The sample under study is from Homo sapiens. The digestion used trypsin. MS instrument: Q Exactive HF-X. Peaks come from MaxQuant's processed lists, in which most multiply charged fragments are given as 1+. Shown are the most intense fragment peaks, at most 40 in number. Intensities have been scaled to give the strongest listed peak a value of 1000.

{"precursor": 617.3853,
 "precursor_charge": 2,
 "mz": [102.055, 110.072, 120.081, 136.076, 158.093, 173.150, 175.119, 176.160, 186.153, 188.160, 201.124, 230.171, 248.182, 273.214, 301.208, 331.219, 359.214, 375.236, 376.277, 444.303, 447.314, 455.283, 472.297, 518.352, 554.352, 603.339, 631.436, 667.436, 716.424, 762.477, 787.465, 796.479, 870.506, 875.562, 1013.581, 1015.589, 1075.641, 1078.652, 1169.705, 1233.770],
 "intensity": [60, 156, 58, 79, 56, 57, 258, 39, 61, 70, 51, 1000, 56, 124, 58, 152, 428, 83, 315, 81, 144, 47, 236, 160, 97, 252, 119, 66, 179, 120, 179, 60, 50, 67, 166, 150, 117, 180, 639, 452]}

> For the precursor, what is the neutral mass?
Subtract 1.00728 from the m/z and multiply the result by 2: 1232.756 Da.

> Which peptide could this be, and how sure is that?
(tmt)-EIMLAAK(tmt)
Match confidence: 99%
Next best: none

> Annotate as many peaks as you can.
102.055  immonium E
230.171  whole tag
331.219  a1
359.214  b1
376.277  y1
444.303  a2
447.314  y2
472.297  b2
518.352  y3
603.339  b3
631.436  y4
716.424  b4
762.477  y5
787.465  b5
875.562  y6
1233.770  precursor

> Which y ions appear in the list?
y1, y2, y3, y4, y5 and y6.